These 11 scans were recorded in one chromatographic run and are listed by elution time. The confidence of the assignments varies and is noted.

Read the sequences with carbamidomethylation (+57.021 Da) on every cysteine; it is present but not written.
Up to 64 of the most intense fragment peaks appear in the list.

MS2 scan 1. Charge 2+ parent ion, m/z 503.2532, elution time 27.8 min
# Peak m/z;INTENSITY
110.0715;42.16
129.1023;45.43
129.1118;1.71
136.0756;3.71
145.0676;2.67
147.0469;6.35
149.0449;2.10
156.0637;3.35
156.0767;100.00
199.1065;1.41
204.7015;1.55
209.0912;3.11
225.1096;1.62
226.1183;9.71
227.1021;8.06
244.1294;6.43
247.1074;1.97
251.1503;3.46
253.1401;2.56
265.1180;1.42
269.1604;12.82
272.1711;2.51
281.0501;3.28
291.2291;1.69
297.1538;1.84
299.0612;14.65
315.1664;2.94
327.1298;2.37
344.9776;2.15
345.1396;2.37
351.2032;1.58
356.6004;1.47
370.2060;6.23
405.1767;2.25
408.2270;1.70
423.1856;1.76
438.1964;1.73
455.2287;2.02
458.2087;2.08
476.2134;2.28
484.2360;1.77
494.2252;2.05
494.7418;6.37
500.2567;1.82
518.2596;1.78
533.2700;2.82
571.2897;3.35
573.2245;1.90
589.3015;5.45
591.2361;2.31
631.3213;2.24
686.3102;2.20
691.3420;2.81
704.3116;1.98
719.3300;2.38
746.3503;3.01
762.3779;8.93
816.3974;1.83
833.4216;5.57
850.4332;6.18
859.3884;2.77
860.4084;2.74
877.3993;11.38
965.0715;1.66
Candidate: KDAGTYTLH (99%)
Modified residues: none
Peaks accounted for:
imm. H 110.07
imm. Y 136.08
y1 156.08
b2-H2O 226.12
b2-NH3 227.10
b2 244.13
internal-TY-H2O 247.11
y2-H2O 251.15
internal-TY 265.12
y2 269.16
b3-H2O 297.15
b3 315.17
internal-DAGT 345.14
y3 370.21
internal-GTYT 423.19
b5-H2O 455.23
precursor-NH3^2 494.74
y4 533.27
y6 691.34
b7-H2O 719.33
y7 762.38
b8 850.43
y8-H2O 859.39
y8 877.40

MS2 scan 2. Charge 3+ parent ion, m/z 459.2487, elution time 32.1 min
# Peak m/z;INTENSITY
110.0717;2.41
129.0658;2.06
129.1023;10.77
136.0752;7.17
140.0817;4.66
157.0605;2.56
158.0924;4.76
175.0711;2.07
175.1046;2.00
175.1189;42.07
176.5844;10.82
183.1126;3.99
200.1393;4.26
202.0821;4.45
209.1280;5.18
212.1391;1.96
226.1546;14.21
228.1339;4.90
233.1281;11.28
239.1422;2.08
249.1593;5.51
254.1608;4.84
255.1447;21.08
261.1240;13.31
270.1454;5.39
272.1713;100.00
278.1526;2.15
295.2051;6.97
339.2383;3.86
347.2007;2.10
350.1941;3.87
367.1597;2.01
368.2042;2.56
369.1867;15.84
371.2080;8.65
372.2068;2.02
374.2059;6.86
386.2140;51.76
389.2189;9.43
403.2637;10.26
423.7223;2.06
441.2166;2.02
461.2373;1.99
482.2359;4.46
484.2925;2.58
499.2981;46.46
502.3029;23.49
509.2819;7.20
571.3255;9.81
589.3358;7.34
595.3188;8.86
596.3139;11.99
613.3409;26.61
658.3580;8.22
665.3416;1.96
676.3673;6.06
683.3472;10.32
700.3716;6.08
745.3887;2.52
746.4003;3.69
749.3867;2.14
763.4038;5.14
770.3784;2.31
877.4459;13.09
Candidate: KPYISSSNLNPR (99%)
Modified residues: none
Peaks accounted for:
imm. Y 136.08
internal-SS-H2O 157.06
y1-NH3 158.09
internal-SS 175.07
y1 175.12
internal-NL-CO 200.14
internal-SN 202.08
b2-NH3 209.13
b2 226.15
internal-NL 228.13
internal-PY-CO 233.13
y2-H2O 254.16
y2-NH3 255.14
internal-PY 261.12
y2 272.17
y3-H2O 368.20
y3-NH3 369.19
b3-H2O 371.21
internal-PYI 374.21
y3 386.21
b3 389.22
internal-PYIS 461.24
b4-H2O 484.29
y4 499.30
b4 502.30
b5-H2O 571.33
b5 589.34
y5-NH3 596.31
y5 613.34
b6-H2O 658.36
b6 676.37
y6-NH3 683.35
y6 700.37
b7-H2O 745.39
b7 763.40
y7-NH3 770.38
b8 877.45

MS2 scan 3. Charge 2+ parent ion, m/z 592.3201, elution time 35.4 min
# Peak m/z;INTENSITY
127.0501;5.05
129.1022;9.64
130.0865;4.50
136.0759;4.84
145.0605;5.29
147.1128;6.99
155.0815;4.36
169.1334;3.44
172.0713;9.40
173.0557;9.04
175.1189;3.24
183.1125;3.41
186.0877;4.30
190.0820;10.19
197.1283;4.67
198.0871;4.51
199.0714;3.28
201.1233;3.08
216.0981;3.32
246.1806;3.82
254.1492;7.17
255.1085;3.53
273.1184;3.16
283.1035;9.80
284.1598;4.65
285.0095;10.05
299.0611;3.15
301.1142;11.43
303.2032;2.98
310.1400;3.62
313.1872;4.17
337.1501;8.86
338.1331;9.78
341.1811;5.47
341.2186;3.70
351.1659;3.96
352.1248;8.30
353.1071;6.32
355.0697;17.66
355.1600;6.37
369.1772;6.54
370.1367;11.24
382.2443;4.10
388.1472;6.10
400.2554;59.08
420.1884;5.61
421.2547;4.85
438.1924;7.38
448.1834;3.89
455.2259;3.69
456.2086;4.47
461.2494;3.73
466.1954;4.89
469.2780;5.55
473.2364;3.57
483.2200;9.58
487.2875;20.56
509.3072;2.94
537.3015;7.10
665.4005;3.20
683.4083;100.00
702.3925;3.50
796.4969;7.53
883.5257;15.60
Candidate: N[Deamidated]GQSLPVSPGVK (95%)
Modified residues: deamidation on N1
Peaks accounted for:
y1-H2O 129.10
y1-NH3 130.09
a2 145.06
y1 147.11
internal-PG 155.08
internal-PV-CO 169.13
b2 173.06
internal-SL-H2O 183.11
internal-GQ 186.09
internal-PV 197.13
internal-QS-H2O 198.09
internal-SL 201.12
internal-QS 216.10
y2 246.18
internal-PGV 254.15
a3 273.12
b3-H2O 283.10
internal-PVS 284.16
b3 301.11
y3 303.20
internal-VSPG 341.18
b4-H2O 370.14
y4-H2O 382.24
b4 388.15
y4 400.26
y5-H2O 469.28
b5-H2O 483.22
y5 487.29
internal-PVSPGV 537.30
y7-H2O 665.40
y7 683.41
y8 796.50
y9 883.53

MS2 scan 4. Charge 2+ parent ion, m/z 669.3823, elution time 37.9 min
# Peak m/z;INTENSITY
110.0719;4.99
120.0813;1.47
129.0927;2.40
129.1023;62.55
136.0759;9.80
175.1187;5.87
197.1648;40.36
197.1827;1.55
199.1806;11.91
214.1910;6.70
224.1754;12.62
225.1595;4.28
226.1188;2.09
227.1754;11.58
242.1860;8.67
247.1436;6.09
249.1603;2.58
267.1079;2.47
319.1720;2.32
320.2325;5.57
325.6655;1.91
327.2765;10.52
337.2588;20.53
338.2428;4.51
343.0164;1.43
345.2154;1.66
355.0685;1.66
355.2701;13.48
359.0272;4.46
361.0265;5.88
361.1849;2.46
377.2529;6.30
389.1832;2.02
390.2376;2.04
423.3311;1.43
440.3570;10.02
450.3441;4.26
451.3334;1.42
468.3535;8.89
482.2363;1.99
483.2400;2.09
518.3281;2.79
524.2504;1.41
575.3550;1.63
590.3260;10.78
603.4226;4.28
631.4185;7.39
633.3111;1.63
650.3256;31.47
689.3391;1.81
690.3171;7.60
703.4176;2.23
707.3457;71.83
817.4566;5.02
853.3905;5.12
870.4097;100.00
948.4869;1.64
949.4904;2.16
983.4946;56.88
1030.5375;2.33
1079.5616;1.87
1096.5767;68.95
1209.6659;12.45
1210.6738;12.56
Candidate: KIIIYGPAYSGR (99%)
Modified residues: none
Peaks accounted for:
imm. Y 136.08
y1 175.12
internal-II-CO 199.18
a2 214.19
b2-H2O 224.18
b2-NH3 225.16
internal-GPA 226.12
internal-II 227.18
b2 242.19
y3 319.17
y6^2 325.67
a3 327.28
b3-H2O 337.26
b3-NH3 338.24
b3 355.27
internal-YGPA 389.18
internal-IIY 390.24
a4 440.36
b4-H2O 450.34
b4 468.35
y4 482.24
y9-H2O^2 483.24
a5 603.42
b5 631.42
y6 650.33
y7-H2O 689.34
y7-NH3 690.32
y7 707.35
y8-NH3 853.39
y8 870.41
y9 983.49
y10 1096.58
y11 1209.67
y11 M+1 1210.67

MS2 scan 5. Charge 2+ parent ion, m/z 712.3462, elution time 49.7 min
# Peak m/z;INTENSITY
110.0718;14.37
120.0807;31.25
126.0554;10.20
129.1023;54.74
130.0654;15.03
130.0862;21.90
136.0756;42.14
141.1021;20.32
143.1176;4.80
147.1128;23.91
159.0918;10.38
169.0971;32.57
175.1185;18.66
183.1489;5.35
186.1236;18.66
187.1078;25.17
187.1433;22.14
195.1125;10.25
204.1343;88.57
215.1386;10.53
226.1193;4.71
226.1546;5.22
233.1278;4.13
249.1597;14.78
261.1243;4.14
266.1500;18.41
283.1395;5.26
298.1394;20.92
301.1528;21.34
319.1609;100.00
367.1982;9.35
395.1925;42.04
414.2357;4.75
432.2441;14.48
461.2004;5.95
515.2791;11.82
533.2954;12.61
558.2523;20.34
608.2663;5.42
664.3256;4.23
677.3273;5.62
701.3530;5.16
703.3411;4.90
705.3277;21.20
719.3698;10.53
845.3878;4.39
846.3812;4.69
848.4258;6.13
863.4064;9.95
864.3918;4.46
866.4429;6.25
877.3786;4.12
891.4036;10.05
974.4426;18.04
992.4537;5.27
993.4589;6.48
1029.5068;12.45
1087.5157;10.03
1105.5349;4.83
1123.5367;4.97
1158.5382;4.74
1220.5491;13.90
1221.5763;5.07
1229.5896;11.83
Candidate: PPAEYFWTIN[Deamidated]GK (99%)
Modified residues: deamidation on N10
Peaks accounted for:
imm. F 120.08
y1-H2O 129.10
y1-NH3 130.09
imm. Y 136.08
internal-PA-CO 141.10
y1 147.11
imm. W 159.09
internal-PA 169.10
y2-H2O 186.12
y2-NH3 187.11
internal-TI-CO 187.14
b2 195.11
y2 204.13
internal-TI 215.14
b3 266.15
internal-PAE 298.14
y3-H2O 301.15
y3 319.16
a4 367.20
b4 395.19
y4-H2O 414.24
y4 432.24
internal-PAEY 461.20
y5-H2O 515.28
y5 533.30
b5 558.25
a6 677.33
y6-H2O 701.35
precursor-H2O^2 703.34
b6 705.33
y6 719.37
y7-H2O 848.43
a7 863.41
y7 866.44
b7 891.40
b8-H2O 974.44
b8 992.45
b8 M+1 993.46
y8 1029.51
b9-H2O 1087.52
b9 1105.53
y9 1158.54
b10 1220.55
y10 1229.59

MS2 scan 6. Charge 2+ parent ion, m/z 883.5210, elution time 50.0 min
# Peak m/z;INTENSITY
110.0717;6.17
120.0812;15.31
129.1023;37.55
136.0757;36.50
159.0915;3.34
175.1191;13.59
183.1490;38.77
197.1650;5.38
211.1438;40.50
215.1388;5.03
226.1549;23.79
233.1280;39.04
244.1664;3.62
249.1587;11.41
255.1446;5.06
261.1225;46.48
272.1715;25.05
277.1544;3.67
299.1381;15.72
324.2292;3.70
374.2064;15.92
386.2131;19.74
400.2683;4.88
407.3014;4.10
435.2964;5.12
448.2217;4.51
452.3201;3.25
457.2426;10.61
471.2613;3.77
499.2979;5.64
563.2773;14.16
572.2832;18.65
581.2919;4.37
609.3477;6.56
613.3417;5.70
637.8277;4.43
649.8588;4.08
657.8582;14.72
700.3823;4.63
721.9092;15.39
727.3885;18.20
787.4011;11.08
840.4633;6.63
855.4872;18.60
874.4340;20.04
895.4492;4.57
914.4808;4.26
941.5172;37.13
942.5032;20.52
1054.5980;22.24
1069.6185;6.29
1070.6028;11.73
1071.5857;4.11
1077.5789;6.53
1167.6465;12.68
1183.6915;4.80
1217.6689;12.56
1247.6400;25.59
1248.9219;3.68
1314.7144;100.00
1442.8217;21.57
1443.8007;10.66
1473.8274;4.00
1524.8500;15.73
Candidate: KLPIPYITINNLNPR (99%)
Modified residues: none
Peaks accounted for:
imm. Y 136.08
y1 175.12
y2-NH3 255.14
y2 272.17
internal-LPI 324.23
internal-IPY 374.21
y3 386.21
b4-NH3 435.30
b4 452.32
y8^2 471.26
y4 499.30
y5 613.34
y11^2 657.86
y6 727.39
y7 840.46
y8 941.52
y9 1054.60
y10 1217.67
y11 1314.71
y13 1524.85

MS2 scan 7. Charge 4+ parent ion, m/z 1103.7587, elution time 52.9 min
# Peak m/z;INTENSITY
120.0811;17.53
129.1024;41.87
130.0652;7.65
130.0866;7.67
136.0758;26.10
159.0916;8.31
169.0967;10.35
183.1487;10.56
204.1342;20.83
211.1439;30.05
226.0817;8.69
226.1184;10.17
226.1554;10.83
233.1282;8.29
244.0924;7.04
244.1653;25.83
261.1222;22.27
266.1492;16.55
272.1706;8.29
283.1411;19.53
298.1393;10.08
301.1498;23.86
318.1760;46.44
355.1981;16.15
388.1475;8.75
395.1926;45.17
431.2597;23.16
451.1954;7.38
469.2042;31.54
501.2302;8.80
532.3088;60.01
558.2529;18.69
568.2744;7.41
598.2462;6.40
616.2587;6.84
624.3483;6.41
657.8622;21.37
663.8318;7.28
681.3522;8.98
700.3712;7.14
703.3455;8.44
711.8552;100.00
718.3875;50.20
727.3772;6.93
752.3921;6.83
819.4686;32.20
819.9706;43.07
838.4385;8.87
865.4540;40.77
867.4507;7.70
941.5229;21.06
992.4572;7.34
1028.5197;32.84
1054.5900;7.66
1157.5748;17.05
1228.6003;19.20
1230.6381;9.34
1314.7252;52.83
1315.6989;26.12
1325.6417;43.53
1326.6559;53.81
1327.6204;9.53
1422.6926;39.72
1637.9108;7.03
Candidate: [Carbamyl]-PSIYPSFTYYRSGENLYLSCFAESNPPAEYFWTINGK (90%)
Modified residues: carbamylation on the N-terminus
Peaks accounted for:
imm. F 120.08
y1-H2O 129.10
y1-NH3 130.09
imm. Y 136.08
imm. W 159.09
internal-PA 169.10
y2 204.13
internal-EN-H2O 226.08
internal-YP-CO 233.13
internal-EN 244.09
internal-YP 261.12
internal-PPA 266.15
internal-PAE 298.14
y3-NH3 301.15
y3 318.18
internal-SGEN 388.15
internal-PPAE 395.19
y4 431.26
y5 532.31
internal-PPAEY 558.25
y6-H2O 700.37
y12-NH3^2 703.35
y12^2 711.86
y6 718.39
y7 865.45
y8 1028.52
y9 1157.57
y10 1228.60
y11 1325.64
y11 M+1 1326.66
y12 1422.69

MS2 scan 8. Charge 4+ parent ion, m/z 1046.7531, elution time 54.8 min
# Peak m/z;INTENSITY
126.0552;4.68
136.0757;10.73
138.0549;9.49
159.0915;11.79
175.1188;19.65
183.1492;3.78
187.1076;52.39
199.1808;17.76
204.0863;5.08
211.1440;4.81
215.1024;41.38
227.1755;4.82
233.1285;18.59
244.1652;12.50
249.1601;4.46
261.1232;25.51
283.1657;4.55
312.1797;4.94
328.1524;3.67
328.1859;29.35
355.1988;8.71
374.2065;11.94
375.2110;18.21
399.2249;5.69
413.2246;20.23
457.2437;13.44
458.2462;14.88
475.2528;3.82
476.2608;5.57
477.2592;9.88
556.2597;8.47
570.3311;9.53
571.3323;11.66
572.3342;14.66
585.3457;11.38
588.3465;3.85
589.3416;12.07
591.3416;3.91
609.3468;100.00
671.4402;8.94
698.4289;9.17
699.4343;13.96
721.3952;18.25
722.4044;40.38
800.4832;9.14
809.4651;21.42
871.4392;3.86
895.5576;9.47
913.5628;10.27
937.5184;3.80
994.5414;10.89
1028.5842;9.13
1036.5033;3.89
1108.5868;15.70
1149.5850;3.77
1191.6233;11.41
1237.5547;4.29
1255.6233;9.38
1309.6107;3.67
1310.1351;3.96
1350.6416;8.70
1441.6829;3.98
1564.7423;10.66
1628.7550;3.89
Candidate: [Acetyl]-PREAMEAVRLICDPETLDASYLWWMNGQSLPVTHR (60%); alternatively something unlisted (40%)
Peaks accounted for:
imm. Y 136.08
imm. W 159.09
y1 175.12
y2 312.18
internal-PET 328.15
y3 413.22
internal-PETLD 556.26
y5-H2O 591.34
y5 609.35
y7 809.47
y8 937.52
y9 994.54
y10 1108.59

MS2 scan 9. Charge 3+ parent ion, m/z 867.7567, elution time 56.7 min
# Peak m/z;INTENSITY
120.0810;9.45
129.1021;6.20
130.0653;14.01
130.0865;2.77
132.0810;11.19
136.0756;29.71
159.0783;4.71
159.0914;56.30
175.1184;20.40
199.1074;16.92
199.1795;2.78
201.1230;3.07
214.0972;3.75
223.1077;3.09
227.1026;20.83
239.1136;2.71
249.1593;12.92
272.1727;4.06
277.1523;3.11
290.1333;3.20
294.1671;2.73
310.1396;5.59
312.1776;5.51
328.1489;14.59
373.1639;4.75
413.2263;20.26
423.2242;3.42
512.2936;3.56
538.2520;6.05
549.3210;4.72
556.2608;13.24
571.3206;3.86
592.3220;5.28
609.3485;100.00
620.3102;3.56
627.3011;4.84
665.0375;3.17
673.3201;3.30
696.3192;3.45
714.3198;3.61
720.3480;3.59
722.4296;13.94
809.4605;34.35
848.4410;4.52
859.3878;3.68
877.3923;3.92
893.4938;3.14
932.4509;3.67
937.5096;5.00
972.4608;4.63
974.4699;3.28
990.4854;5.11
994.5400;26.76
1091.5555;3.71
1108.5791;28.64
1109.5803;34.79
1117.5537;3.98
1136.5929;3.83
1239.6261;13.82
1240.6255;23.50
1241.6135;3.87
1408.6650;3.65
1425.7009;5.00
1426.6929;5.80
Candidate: PETLDASYLWWMNGQSLPVTHR (99%)
Modified residues: none
Peaks accounted for:
imm. Y 136.08
imm. W 159.09
y1 175.12
a2 199.11
internal-SL 201.12
b2 227.10
internal-TH 239.11
internal-YL-CO 249.16
internal-YL 277.15
y2-H2O 294.17
b3-H2O 310.14
y2 312.18
b3 328.15
internal-WW 373.16
y3 413.23
b4-H2O 423.22
y4 512.29
b5-H2O 538.25
b5 556.26
y5-NH3 592.32
y5 609.35
y11^2 620.31
b6 627.30
b7-H2O 696.32
y6 722.43
y7 809.46
b8-H2O 859.39
b8 877.39
y8 937.51
b9-H2O 972.46
b9 990.49
y9 994.54
y10-NH3 1091.56
y10 1108.58
y10 M+1 1109.58
y11 1239.63
y12-NH3 1408.67
y12 1425.70
y12 M+1 1426.69

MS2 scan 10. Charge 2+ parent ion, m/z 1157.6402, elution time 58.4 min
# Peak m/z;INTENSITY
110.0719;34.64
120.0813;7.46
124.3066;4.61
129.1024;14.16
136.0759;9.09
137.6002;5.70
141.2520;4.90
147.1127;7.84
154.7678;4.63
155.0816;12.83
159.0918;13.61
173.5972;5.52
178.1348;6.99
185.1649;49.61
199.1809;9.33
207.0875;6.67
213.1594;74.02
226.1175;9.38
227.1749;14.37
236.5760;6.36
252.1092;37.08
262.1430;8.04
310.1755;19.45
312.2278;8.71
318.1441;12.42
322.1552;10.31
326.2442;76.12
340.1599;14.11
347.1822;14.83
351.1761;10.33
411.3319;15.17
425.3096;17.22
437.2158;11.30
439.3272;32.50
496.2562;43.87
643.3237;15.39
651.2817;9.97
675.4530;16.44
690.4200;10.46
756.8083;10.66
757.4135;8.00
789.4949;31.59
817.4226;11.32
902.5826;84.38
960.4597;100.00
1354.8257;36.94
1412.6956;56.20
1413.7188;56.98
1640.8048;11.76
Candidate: VLLLVHNLPQNLPGYFWYK (99%)
Modified residues: none
Peaks accounted for:
imm. H 110.07
imm. F 120.08
y1-H2O 129.10
imm. Y 136.08
y1 147.11
internal-PG 155.08
imm. W 159.09
a2 185.16
internal-LL-CO 199.18
b2 213.16
internal-PQ 226.12
internal-LL 227.17
internal-HN 252.11
y2 310.18
internal-PGY 318.14
b3 326.24
internal-PQN 340.16
internal-VHN 351.18
a4 411.33
b4 439.33
y3 496.26
y4 643.32
b6 675.45
b7 789.49
b8 902.58
y7 960.46
b12 1354.83
y11 1412.70

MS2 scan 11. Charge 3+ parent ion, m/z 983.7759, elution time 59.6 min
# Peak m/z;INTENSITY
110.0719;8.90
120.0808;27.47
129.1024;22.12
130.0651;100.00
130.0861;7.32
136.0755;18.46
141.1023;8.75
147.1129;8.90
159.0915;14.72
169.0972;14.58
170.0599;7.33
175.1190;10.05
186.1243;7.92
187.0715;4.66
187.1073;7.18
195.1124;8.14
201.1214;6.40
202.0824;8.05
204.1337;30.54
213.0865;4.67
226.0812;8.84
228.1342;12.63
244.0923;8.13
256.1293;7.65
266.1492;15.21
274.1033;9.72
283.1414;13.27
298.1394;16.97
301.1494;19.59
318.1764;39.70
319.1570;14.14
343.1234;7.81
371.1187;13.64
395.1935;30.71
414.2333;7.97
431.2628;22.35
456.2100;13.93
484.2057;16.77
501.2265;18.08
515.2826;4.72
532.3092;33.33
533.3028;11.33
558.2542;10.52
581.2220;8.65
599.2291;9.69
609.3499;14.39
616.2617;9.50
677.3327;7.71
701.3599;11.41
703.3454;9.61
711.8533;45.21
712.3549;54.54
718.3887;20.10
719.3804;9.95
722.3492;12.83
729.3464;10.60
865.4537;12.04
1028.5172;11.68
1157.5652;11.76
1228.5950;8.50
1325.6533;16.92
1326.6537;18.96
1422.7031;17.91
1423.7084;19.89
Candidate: [Acetyl]-GENLYLSCFAESNPPAEYFWTINGK (90%)
Modified residues: acetylation on the N-terminus
Peaks accounted for:
imm. F 120.08
y1-H2O 129.10
y1-NH3 130.09
imm. Y 136.08
internal-PA-CO 141.10
y1 147.11
imm. W 159.09
internal-PA 169.10
y2-H2O 186.12
y2-NH3 187.11
internal-PP 195.11
internal-LS 201.12
internal-SN 202.08
y2 204.13
internal-EN-H2O 226.08
internal-NL 228.13
internal-EN 244.09
internal-PPA 266.15
internal-PAE 298.14
y3-NH3 301.15
y3 318.18
b3 343.12
internal-PPAE 395.19
y4-NH3 414.23
y4 431.26
b4 456.21
y5-NH3 515.28
y5 532.31
internal-PPAEY 558.25
y6-NH3 701.36
y12-NH3^2 703.35
y12^2 711.85
y12^2 M+1 712.35
y6 718.39
y7 865.45
y8 1028.52
y9 1157.57
y10 1228.60
y11 1325.65
y11 M+1 1326.65
y12 1422.70
y12 M+1 1423.71

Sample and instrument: Sample organism: Homo sapiens. Fragmentation was done with HCD.